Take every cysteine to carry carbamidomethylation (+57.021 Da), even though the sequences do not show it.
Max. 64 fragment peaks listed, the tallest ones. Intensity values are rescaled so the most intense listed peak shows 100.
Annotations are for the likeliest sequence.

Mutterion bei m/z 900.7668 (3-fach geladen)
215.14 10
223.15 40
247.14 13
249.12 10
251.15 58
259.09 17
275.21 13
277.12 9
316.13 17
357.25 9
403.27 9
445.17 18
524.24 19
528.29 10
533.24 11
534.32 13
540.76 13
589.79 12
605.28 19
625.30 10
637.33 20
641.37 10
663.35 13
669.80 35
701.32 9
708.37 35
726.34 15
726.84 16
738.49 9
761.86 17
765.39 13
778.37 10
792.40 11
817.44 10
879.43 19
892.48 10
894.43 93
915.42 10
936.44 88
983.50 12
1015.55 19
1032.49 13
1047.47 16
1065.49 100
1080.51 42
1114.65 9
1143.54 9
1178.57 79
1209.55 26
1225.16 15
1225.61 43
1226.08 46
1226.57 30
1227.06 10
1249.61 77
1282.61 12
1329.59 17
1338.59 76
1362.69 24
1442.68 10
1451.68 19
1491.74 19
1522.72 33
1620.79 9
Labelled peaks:
| m/z | ion |
|---|---|
| 275.21 | y2 +KK |
| 403.27 | y3 +Q |
| 663.35 | y5 +EM |
| 879.43 | y7 +SE |
| 936.44 | y8 +G |
| 1065.49 | y9 +E |
| 533.24 | y9²⁺ |
| 1178.57 | y10 +I |
| 589.79 | y10²⁺ |
| 1249.61 | y11 +A |
| 625.30 | y11²⁺ |
| 1362.69 | y12 +L |
| 1491.74 | y13 +E |
| 1620.79 | y14 +E |
| 1032.49 | y18²⁺ |
| 251.15 | b2 +HL |
| 524.24 | b5 +SGE |
| 637.33 | b6 +L |
| 708.37 | b7 +A |
| 765.39 | b8 +G |
| 894.43 | b9 +E |
| 1080.51 | b10 +W |
| 540.76 | b10²⁺ |
| 1209.55 | b11 +E |
| 605.28 | b11²⁺ |
| 1338.59 | b12 +E |
| 669.80 | b12²⁺ |
| 1451.68 | b13 +L |
| 726.34 | b13²⁺ |
| 1522.72 | b14 +A |
| 761.86 | b14²⁺ |
| 1047.47 | y9-H2O |
| 223.15 | a2 |
| 259.09 | EE internal |
| 316.13 | EW internal |
| 445.17 | EWE internal |
| 726.84 | b13²⁺ M+1 |
First choice: HLSGELAGEWEELAIEGSEEMQKK (99%)
Modified residues: none
Molecular formula: C116H182N30O42S
Monoisotopic mass: 2699.2749 Da
Precursor mass error: +1.4 ppm
Intensity explained: 75%
Bonds covered: 17 of 23
Protein's organism: Nasonia vitripennis
Residues the ladder does not order: H1-L2, S3-E5, S18-E19, E20-M21

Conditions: Species: Nasonia vitripennis. The sample was digested using trypsin. The measurements were made on Q Exactive HF.